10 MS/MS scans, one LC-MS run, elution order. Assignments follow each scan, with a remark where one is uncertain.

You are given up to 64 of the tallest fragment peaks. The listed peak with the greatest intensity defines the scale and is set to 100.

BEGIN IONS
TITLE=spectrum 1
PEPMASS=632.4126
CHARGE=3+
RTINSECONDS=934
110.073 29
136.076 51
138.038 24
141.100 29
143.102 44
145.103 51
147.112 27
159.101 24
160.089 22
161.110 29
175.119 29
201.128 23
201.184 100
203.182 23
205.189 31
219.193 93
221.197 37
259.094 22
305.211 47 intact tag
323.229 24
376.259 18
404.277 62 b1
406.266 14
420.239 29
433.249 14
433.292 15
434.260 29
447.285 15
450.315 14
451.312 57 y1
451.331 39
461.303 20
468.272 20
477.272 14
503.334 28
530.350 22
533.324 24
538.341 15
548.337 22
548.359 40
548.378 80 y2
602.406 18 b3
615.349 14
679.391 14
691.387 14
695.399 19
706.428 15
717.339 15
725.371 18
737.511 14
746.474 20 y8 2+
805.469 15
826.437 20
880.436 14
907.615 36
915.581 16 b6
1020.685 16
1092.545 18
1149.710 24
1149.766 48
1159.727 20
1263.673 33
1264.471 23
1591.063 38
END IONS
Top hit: [+304.2054]-VVVELAK[+304.2054]PK[+304.2054] (prob. 90%)

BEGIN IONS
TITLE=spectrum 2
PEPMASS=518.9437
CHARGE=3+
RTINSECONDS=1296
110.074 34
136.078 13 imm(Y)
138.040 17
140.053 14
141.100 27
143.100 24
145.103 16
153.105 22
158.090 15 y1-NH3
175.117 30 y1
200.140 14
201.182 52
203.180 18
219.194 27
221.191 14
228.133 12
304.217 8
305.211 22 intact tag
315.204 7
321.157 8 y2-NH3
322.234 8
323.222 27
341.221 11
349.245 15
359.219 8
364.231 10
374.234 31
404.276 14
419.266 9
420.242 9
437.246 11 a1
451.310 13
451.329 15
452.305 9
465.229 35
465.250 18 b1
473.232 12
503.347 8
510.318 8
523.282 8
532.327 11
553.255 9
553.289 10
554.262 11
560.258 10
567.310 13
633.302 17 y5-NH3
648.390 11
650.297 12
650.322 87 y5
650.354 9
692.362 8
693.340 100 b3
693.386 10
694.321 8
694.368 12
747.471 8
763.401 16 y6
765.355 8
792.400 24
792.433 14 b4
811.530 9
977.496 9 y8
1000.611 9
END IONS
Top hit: [+304.2054]-C[+57.0215]LDVLPSQYR (prob. 98%)

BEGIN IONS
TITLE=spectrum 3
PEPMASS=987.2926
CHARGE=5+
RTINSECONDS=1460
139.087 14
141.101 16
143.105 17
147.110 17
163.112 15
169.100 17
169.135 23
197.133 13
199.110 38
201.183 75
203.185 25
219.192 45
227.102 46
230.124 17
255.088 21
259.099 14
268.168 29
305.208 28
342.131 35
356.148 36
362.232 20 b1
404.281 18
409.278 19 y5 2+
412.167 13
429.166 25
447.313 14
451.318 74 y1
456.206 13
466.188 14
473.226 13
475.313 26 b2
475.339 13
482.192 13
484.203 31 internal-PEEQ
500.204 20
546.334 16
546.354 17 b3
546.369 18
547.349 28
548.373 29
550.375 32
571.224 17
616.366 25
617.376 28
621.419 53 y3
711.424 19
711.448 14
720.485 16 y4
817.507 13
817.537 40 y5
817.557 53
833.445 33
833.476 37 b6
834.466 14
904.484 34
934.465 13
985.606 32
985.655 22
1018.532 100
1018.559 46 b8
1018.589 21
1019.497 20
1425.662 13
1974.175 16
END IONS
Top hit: [+304.2054]-GLAATDANPEEQPEDSAAVEATEQEK[+304.2054]EDNVEAPAPVAVK[+304.2054] (prob. 60%)

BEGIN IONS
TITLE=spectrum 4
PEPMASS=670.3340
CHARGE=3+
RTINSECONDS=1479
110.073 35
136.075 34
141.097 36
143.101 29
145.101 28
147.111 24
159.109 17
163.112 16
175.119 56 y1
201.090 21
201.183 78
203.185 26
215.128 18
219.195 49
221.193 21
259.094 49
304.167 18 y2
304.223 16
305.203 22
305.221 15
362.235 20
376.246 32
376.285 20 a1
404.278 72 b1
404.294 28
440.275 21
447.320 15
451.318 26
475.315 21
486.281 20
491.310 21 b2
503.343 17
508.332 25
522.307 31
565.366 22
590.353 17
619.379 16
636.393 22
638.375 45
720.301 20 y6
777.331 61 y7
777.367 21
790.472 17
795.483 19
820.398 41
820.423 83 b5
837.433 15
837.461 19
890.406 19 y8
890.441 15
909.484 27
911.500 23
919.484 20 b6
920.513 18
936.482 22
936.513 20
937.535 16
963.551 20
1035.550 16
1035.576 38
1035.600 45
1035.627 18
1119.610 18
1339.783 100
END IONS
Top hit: [+304.2054]-VSVDDVAELGSAEEER (prob. 90%)

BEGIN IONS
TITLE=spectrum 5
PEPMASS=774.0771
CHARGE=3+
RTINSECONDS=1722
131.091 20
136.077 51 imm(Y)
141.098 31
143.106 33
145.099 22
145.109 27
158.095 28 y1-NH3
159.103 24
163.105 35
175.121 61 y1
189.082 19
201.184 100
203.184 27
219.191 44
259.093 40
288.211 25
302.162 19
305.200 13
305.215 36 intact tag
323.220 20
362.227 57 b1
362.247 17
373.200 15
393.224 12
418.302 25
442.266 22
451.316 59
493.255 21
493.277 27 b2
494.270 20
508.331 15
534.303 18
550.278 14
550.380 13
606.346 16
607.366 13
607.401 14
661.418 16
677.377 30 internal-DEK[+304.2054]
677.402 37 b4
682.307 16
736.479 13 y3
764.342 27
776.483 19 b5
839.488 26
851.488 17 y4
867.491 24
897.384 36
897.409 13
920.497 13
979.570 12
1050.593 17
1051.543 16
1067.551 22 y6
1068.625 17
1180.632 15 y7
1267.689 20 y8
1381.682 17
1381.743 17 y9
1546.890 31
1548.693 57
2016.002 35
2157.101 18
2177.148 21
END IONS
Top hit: [+304.2054]-GMLAVYNSLSEDEK[+304.2054]R (prob. 99%)

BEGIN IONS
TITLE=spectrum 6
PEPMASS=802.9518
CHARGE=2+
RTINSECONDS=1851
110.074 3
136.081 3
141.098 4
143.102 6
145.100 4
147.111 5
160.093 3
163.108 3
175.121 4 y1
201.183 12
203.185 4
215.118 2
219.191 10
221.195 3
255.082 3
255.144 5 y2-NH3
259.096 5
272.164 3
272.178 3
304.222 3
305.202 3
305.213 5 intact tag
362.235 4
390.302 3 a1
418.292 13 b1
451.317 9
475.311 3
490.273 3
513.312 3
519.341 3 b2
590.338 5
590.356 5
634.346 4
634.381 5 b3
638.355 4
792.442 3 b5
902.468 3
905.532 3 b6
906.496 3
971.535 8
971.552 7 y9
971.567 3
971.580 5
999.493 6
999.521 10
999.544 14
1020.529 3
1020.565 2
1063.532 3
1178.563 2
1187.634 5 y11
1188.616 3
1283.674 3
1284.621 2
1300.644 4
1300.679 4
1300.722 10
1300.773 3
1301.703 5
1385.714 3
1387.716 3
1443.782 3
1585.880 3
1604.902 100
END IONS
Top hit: [+304.2054]-LTDGTLSEVLPR (prob. 90%)

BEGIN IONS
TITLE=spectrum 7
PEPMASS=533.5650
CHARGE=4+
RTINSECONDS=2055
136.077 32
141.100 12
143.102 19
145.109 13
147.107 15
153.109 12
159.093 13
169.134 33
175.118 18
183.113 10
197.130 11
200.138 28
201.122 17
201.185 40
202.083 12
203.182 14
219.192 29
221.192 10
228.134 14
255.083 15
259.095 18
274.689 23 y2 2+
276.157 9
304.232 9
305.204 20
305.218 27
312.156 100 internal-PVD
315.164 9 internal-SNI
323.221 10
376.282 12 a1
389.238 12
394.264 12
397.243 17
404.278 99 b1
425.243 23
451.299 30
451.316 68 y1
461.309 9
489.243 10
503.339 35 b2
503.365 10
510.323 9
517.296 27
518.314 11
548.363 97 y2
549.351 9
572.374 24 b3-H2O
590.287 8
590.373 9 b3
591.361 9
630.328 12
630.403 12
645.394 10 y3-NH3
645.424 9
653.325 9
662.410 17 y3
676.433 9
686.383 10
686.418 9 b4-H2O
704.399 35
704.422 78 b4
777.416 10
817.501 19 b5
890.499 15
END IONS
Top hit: [+304.2054]-VVSNIPVDILDNPK[+304.2054] (prob. 99%)

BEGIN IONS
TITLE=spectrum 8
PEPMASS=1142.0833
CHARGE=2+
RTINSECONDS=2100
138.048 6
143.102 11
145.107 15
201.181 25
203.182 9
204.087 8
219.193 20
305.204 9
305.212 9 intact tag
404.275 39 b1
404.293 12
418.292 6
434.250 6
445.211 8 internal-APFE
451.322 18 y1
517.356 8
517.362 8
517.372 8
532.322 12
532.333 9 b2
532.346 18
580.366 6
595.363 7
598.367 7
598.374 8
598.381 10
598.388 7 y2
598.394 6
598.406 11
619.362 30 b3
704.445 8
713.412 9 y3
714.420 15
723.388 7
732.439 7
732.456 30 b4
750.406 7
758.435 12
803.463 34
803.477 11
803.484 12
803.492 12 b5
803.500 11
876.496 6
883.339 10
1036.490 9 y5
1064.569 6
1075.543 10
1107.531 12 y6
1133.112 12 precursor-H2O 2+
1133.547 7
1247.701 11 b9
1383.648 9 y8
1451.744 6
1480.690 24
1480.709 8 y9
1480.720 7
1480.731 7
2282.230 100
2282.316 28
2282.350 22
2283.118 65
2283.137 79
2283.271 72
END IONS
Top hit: [+304.2054]-VQSIAPFEAC[+57.0215]YDFK[+304.2054] (prob. 99%)

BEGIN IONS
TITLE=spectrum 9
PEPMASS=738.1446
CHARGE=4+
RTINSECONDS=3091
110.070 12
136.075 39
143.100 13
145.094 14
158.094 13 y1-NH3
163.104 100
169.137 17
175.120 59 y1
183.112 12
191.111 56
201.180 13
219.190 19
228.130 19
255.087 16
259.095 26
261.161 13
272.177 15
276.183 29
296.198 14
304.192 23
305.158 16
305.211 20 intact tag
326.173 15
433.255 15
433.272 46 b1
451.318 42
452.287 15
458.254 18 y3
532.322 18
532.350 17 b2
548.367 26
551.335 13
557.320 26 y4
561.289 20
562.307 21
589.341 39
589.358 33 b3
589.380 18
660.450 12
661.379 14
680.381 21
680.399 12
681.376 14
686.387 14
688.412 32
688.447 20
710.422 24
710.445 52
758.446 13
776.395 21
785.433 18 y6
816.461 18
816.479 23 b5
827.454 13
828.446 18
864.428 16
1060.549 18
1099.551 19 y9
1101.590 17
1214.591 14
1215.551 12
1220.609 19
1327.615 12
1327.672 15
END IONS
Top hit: [+304.2054]-QVGVQVADPVVQVLNGQEVEVWPR (prob. 90%)

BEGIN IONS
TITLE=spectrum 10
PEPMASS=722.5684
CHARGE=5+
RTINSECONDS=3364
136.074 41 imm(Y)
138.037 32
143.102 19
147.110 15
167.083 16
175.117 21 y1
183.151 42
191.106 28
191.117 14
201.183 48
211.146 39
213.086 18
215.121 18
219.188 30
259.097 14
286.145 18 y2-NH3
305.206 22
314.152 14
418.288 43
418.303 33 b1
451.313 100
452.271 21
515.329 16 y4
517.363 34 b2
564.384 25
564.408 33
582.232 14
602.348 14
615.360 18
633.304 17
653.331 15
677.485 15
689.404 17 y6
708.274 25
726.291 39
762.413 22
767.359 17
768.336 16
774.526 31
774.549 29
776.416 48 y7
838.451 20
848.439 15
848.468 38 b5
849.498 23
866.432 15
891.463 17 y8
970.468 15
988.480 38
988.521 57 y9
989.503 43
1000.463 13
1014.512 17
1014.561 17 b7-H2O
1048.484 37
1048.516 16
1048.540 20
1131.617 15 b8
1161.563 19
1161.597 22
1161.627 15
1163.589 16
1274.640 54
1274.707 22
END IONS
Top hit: [+304.2054]-LVTDDPSVIETTLEQYGDLVQPDSSSVLQR (prob. 90%)

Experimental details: Biological source: Arachis hypogaea. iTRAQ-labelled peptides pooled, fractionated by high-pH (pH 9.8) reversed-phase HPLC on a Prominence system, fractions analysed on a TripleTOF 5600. The sample: run type: fraction series; material: shell; extract: high-pH reversed-phase peptide fraction; itraq channels: mixed treatment conditions. Digest: trypsin. MS/MS acquired on TripleTOF 5600.